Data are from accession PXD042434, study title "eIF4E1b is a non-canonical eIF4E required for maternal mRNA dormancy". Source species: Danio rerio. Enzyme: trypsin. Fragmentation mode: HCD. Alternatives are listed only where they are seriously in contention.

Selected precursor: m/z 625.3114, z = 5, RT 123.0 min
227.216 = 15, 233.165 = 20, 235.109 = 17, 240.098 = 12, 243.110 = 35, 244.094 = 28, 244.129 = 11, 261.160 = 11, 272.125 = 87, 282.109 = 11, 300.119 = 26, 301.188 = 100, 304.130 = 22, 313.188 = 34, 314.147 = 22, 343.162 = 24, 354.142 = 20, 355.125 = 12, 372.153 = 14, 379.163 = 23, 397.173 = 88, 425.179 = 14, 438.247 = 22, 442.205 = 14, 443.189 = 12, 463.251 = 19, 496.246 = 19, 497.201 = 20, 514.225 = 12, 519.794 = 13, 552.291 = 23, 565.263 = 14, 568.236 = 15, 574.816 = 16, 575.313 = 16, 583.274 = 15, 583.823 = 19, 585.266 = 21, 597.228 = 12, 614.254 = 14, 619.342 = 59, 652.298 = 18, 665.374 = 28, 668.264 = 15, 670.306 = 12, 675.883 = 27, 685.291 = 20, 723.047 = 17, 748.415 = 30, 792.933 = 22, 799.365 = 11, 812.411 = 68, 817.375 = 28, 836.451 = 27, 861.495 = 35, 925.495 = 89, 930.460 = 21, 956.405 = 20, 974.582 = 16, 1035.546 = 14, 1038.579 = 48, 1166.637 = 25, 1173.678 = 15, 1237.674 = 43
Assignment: GDVAGNAQQDPPSDVSSFIAQIIM[Oxidation]LNHPGK, probability 99%
Modified residues: oxidation on M24 | Chemical formula: C134H212N38O46S | Precursor mass error: +2.2 ppm | Backbone bonds with an ion: 18 of 29 | Protein: Elongation factor 1-alpha (eef1a1l3, Q7ZWA1) | Position in protein: 348-377
Peaks accounted for:
m/z 233.165: int FI-CO
m/z 235.109: int SF
m/z 243.110: int AGN
m/z 244.094: int QD
m/z 244.129: a3
m/z 261.160: int FI
m/z 272.125: b3
m/z 282.109: int PSD-H2O
m/z 300.119: int PSD
m/z 301.188: y3
m/z 313.188: int IAQ
m/z 314.147: int NAQ
m/z 343.162: b4
m/z 372.153: int QQD
m/z 397.173: int DPPS
m/z 438.247: y4
m/z 442.205: int NAQQ
m/z 443.189: int AQQD
m/z 463.251: y8++
m/z 497.201: b6-NH3
m/z 514.225: b6
m/z 519.794: y9++
m/z 552.291: y5
m/z 568.236: b7-NH3
m/z 575.313: y10-NH3++
m/z 583.274: int PPSDVS
m/z 583.823: y10++
m/z 585.266: b7
m/z 619.342: y11++
m/z 665.374: y6
m/z 675.883: y12++
m/z 723.047: y20+++
m/z 748.415: y7-CH4SO
m/z 792.933: y14++
m/z 812.411: y7
m/z 836.451: y15++
m/z 861.495: y8-CH4SO
m/z 925.495: y8
m/z 956.405: b10
m/z 974.582: y9-CH4SO
m/z 1035.546: y19++
m/z 1038.579: y9
m/z 1166.637: y10
m/z 1173.678: y11-CH4SO
m/z 1237.674: y11